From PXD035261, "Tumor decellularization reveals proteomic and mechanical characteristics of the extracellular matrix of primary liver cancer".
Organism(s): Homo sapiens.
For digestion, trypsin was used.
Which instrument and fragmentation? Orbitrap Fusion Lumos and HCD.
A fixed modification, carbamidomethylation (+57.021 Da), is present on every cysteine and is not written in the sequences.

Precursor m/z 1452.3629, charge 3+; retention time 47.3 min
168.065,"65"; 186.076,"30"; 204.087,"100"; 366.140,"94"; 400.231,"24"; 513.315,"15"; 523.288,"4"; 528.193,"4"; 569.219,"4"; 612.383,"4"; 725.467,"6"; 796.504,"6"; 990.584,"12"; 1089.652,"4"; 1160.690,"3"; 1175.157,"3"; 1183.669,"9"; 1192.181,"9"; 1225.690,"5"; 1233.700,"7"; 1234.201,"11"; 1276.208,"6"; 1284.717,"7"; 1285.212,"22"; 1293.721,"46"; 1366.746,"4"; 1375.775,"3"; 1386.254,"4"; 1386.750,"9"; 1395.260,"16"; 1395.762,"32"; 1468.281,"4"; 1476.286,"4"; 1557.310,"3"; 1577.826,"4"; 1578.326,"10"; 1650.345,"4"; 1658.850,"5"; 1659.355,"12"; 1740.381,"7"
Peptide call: QLINALQIN(HexNAc5Hex5Fuc1)NTAVGHALVLPAGR [90%]
Chemical formula: C181H304N38O84 | Mass error: -0.4 ppm | Intensity explained: 79% | Backbone bonds with an ion: 9 of 22 | Species: Homo sapiens | Order taken from the database: Q1-N9, N10-T11, G14-H15, P20-R23
Annotated peaks:
168.065,"65" <oxonium HexNAc-2H2O>; 186.076,"30" <oxonium HexNAc-H2O>; 204.087,"100" <oxonium HexNAc>; 366.140,"94" <oxonium HexHexNAc>; 400.231,"24" <y4>; 513.315,"15" <y5>; 523.288,"4" <b5-17>; 528.193,"4" <oxonium Hex2HexNAc>; 569.219,"4" <?>; 612.383,"4" <y6>; 725.467,"6" <y7>; 796.504,"6" <y8>; 990.584,"12" <y10>; 1089.652,"4" <y11>; 1160.690,"3" <y12>; 1175.157,"3" <?>; 1183.669,"9" <?>; 1192.181,"9" <Y0^2>; 1225.690,"5" <?>; 1233.700,"7" <?>; 1234.201,"11" <?>; 1276.208,"6" <?>; 1284.717,"7" <?>; 1285.212,"22" <?>; 1293.721,"46" <Y1^2>; 1366.746,"4" <Y1+Fuc^2>; 1375.775,"3" <y14>; 1386.254,"4" <?>; 1386.750,"9" <?>; 1395.260,"16" <Y2^2>; 1395.762,"32" <Y2^2 M+1>; 1468.281,"4" <Y2+Fuc^2>; 1476.286,"4" <Y3^2>; 1557.310,"3" <Y4^2>; 1577.826,"4" <?>; 1578.326,"10" <?>; 1650.345,"4" <?>; 1658.850,"5" <?>; 1659.355,"12" <?>; 1740.381,"7" <?>